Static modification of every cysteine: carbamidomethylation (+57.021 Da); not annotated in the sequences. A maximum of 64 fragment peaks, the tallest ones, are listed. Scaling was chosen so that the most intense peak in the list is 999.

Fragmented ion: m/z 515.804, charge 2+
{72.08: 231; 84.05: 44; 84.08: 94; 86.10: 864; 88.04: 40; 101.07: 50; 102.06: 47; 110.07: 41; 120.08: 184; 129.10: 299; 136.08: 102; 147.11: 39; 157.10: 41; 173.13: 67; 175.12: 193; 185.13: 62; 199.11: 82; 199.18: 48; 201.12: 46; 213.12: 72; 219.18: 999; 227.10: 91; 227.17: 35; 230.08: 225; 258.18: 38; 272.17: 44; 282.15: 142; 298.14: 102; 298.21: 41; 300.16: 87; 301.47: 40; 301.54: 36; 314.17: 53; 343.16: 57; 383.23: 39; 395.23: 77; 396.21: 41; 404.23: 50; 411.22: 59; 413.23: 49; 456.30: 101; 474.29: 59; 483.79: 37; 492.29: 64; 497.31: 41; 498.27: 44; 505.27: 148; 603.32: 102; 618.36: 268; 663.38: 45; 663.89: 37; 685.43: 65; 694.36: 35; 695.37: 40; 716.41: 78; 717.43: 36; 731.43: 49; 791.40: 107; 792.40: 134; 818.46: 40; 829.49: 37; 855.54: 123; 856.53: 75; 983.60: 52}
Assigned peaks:
  86.10 immonium L/I
  618.36 y6
  175.12 y1
  505.27 y5
  282.15 b3-H2O
  300.16 b3
  395.23 b4-H2O
  213.12 b2
  185.13 a2
  404.23 y4
  413.23 b4
  731.43 y7
  818.46 y8
Peptide call: [Formyl]-LASILTSAAR (very likely)
Mods: formylation on the N-terminus
Elemental formula: C44H79N13O15
Backbone bonds with an ion: 6 of 9
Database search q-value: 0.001
Protein's organism: Homo sapiens
Neutral mass: 1029.593 Da
Residues whose order the peaks leave open: L1-A2, S7-A9

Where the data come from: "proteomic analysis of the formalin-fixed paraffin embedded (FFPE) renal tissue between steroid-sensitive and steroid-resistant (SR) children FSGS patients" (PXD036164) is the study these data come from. Source organism: Homo sapiens. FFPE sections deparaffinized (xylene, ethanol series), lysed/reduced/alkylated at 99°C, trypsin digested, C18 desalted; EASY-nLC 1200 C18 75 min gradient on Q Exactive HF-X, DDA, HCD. Recorded for this sample: material: kidney biopsy, formalin-fixed paraffin-embedded; clinical group: focal segmental glomerulosclerosis (children). Digestion protease: trypsin. The peptide ions were fragmented by HCD.